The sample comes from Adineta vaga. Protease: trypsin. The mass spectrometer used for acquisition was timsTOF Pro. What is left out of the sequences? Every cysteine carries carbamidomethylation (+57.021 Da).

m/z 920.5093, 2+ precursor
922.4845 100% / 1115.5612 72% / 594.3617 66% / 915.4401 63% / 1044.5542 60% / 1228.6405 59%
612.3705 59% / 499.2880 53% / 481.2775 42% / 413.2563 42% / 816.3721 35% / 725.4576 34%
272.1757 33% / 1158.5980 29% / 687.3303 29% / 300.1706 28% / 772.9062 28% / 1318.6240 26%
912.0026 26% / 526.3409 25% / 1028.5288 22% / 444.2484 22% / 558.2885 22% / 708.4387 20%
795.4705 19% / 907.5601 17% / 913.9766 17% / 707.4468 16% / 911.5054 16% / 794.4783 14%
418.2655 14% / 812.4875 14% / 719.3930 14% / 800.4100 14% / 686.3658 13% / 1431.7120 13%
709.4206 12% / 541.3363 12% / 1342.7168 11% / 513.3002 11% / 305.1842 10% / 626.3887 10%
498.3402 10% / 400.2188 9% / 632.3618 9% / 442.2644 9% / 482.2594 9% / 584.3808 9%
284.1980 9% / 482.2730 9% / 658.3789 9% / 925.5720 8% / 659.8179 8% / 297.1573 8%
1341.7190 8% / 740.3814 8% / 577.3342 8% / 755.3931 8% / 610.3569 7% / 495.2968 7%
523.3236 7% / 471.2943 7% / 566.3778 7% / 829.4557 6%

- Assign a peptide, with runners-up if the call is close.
  #1 AIVNTIISIVEENPEAK [99%]

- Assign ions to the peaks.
  m/z 284.20: b(3)
m/z 442.26: int. NTII
m/z 444.25: y(4)
m/z 471.29: a(5)
m/z 481.28: b(5)-H2O
m/z 482.26: b(5)-NH3
m/z 499.29: b(5)
m/z 558.29: y(5)
m/z 584.38: a(6)
m/z 594.36: b(6)-H2O
m/z 612.37: b(6)
m/z 687.33: y(6)
m/z 707.45: b(7)-H2O
m/z 708.44: b(7)-NH3
m/z 725.46: b(7)
m/z 794.48: b(8)-H2O
m/z 795.47: b(8)-NH3
m/z 812.49: b(8)
m/z 816.37: y(7)
m/z 907.56: b(9)-H2O
m/z 911.51: parent-H2O^2+
m/z 912.00: parent-NH3^2+
m/z 915.44: y(8)
m/z 925.57: b(9)
m/z 1028.53: y(9)
m/z 1115.56: y(10)
m/z 1228.64: y(11)
m/z 1341.72: y(12)
m/z 1342.72: y(12) M+1

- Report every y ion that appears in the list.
  y4, y5, y6, y7, y8, y9, y10, y11 and y12.

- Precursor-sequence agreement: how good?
  The error is +2.8 ppm, given a calculated m/z of 920.5067.

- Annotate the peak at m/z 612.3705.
  Identity of m/z 612.3705: b(6) - the first 6 residues (AIVNTI), charge 1+.